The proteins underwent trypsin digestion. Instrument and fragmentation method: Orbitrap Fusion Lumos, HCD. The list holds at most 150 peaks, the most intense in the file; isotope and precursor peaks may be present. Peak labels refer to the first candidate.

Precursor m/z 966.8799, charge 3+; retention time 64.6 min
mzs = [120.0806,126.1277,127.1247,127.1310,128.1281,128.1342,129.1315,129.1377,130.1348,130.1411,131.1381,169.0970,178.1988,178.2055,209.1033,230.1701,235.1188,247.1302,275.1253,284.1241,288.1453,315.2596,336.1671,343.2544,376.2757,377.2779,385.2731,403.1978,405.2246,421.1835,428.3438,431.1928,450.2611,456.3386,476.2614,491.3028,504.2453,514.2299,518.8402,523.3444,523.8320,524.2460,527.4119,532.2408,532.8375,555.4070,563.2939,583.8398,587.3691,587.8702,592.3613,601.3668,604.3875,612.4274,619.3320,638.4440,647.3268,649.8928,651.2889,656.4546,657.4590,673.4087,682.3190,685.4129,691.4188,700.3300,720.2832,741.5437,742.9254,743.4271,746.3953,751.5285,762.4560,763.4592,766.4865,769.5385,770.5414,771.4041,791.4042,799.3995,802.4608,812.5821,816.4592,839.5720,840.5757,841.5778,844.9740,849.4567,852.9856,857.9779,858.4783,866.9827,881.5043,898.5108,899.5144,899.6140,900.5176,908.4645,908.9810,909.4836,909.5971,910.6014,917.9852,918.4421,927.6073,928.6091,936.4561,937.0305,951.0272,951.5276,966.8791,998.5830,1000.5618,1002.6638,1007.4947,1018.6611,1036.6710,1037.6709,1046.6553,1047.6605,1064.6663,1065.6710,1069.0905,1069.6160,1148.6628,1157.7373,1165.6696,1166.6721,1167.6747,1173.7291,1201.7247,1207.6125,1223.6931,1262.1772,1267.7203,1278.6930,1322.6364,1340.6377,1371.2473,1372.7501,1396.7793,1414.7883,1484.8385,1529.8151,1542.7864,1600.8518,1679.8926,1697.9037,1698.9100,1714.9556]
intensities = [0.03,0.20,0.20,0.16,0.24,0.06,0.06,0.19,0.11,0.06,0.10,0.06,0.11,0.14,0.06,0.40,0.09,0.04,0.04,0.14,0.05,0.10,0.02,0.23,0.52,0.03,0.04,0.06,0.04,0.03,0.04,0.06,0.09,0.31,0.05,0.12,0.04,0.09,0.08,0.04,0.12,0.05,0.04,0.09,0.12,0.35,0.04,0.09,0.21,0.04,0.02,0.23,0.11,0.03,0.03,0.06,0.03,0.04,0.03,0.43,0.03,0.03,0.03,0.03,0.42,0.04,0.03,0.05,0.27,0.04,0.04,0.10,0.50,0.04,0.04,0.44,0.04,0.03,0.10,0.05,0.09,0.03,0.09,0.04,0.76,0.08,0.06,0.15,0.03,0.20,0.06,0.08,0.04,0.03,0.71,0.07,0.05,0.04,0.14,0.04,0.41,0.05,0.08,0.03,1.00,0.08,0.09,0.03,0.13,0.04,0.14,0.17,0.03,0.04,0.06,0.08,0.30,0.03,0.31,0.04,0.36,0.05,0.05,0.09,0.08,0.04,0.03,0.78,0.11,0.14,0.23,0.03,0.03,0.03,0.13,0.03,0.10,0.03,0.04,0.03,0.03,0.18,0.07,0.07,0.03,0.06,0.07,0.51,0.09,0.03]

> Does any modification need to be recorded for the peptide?
Yes. What should be reported: a TMT 6/10/11-plex tag on the N-terminus and a TMT 6/10/11-plex tag on K23.

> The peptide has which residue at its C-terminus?
It is lysine (K).

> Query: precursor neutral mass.
Computed: 2897.618 Da. Method: (m/z − 1.00728) × 3.

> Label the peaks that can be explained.
376.2757 (y1) | 491.3028 (y2) | 604.3875 (y3) | 691.4188 (y4) | 762.4560 (y5) | 899.5144 (y6) | 450.2611 (y6++) | 998.5830 (y7) | 1069.6160 (y8) | 1166.6721 (y9) | 583.8398 (y9++) | 1267.7203 (y10) | 1414.7883 (y11) | 1529.8151 (y12) | 1600.8518 (y13) | 1697.9037 (y14) | 849.4567 (y14++) | 917.9852 (y15++) | 1278.6930 (y22++) | 343.2544 (b1) | 456.3386 (b2) | 555.4070 (b3) | 656.4546 (b4) | 769.5385 (b5) | 840.5757 (b6) | 927.6073 (b7) | 1064.6663 (b8) | 532.8375 (b8++) | 1201.7247 (b9) | 601.3668 (b9++) | 649.8928 (b10++) | 685.4129 (b11++) | 1484.8385 (b12) | 742.9254 (b12++) | 816.4592 (b13++) | 866.9827 (b14++) | 951.0272 (b16++) | 1000.5618 (b17++) | 1069.0905 (b18++) | 1262.1772 (b22++) | 673.4087 (y4-H2O) | 881.5043 (y6-H2O) | 1148.6628 (y9-H2O) | 1396.7793 (y11-H2O) | 1679.8926 (y14-H2O) | 908.9810 (y15-H2O++) | 638.4440 (b4-H2O) | 751.5285 (b5-H2O) | 909.5971 (b7-H2O) | 1046.6553 (b8-H2O) | 523.8320 (b8-H2O++) | 592.3613 (b9-H2O++) | 1714.9556 (b14-H2O) | 857.9779 (b14-H2O++) | 315.2596 (a1) | 428.3438 (a2) | 527.4119 (a3) | 741.5437 (a5) | 812.5821 (a6) | 899.6140 (a7) | 1036.6710 (a8) | 1173.7291 (a9) | 966.8791 (p+++) | 169.0970 (int. PA) | 209.1033 (int. HA) | 235.1188 (int. HP) | 247.1302 (int. HH-CO) | 275.1253 (int. HH) | 284.1241 (int. PAD) | 405.2246 (int. PAVH) | 421.1835 (int. HPAD) | 431.1928 (int. PADF) | 476.2614 (int. PAVHA) | 532.2408 (int. PADFT) | 563.2939 (int. PAVHAS) | 120.0806 (imm. F) | 230.1701 (tag ion) | 126.1277 (reporter) | 127.1247 (reporter) | 127.1310 (reporter) | 128.1281 (reporter) | 128.1342 (reporter) | 129.1315 (reporter) | 129.1377 (reporter) | 130.1348 (reporter) | 130.1411 (reporter) | 131.1381 (reporter) | 377.2779 (y1 isotope) | 657.4590 (b4 isotope) | 743.4271 (b12++ isotope) | 763.4592 (y5 isotope) | 770.5414 (b5 isotope) | 841.5778 (b6 isotope) | 858.4783 (b14-H2O++ isotope) | 900.5176 (y6 isotope) | 909.4836 (y15-H2O++ isotope) | 910.6014 (b7-H2O isotope) | 928.6091 (b7 isotope) | 951.5276 (b16++ isotope) | 1037.6709 (a8 isotope) | 1047.6605 (b8-H2O isotope) | 1065.6710 (b8 isotope) | 1167.6747 (y9 isotope) | 1698.9100 (y14 isotope)

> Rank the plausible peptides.
(+229.16)-LLVTLASHHPADFTPAVHASLDK(+229.16), 99%

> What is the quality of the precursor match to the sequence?
That is an error of +0.3 ppm, since the calculated m/z is 966.8796.